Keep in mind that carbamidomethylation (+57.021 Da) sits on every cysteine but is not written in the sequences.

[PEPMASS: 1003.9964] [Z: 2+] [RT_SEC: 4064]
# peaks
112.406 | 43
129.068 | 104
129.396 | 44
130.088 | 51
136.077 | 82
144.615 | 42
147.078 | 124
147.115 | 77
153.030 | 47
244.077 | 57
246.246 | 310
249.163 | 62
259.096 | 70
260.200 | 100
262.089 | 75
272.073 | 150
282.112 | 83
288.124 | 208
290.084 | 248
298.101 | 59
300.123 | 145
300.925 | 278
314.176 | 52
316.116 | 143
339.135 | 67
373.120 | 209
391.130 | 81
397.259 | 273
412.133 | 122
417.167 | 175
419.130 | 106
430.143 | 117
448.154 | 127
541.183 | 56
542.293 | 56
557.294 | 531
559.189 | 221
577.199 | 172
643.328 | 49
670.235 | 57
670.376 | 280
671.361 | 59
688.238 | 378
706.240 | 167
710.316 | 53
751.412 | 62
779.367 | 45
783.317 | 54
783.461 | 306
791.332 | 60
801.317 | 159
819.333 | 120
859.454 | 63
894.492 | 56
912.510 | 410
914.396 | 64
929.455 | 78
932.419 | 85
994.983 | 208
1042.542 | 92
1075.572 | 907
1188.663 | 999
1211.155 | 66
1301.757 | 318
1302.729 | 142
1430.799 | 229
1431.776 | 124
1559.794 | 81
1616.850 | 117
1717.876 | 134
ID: ECTGEEILYELICHLK
Estimated confidence: 99%
PTMs: only the fixed ones
Elemental formula: C87H139N21O29S2
Calculated monoisotopic mass: 2005.9489 Da
Error: +14.6 ppm
Explained intensity: 74%
Cleavages seen: 14 of 15
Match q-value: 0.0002
Source protein: Oleate hydratase (RAK27_11635, A0AAW9K542)
Position in protein: 445-460
Neutral mass: 2005.978 Da
Residues the ladder does not order: E1-C2
Peak labels: 130.088 [y1-NH3] | 136.077 [imm(Y)] | 147.115 [y1] | 259.096 [int(EE)] | 260.200 [y2] | 262.089 [a2] | 272.073 [b2-H2O] | 288.124 [int(TGE)] | 290.084 [b2] | 298.101 [int(CH)] | 316.116 [int(GEE)] | 373.120 [b3-H2O] | 391.130 [b3] | 397.259 [y3] | 417.167 [int(TGEE)] | 430.143 [b4-H2O] | 448.154 [b4] | 557.294 [y4] | 559.189 [b5-H2O] | 577.199 [b5] | 670.376 [y5] | 688.238 [b6-H2O] | 706.240 [b6] | 783.461 [y6] | 791.332 [a7] | 801.317 [b7-H2O] | 819.333 [b7] | 859.454 [y14++] | 894.492 [y7-H2O] | 912.510 [y7] | 914.396 [b8-H2O] | 932.419 [b8] | 994.983 [precursor-H2O++] | 1075.572 [y8] | 1188.663 [y9] | 1301.757 [y10] | 1430.799 [y11] | 1616.850 [y13]

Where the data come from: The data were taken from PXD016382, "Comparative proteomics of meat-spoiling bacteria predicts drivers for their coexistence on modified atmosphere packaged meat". Recorded for this sample: material: bacterial cells; medium: meat simulation medium; time: exponential growth phase. Protease: trypsin. Spectra from Q Exactive HF-X, fragmentation method HCD.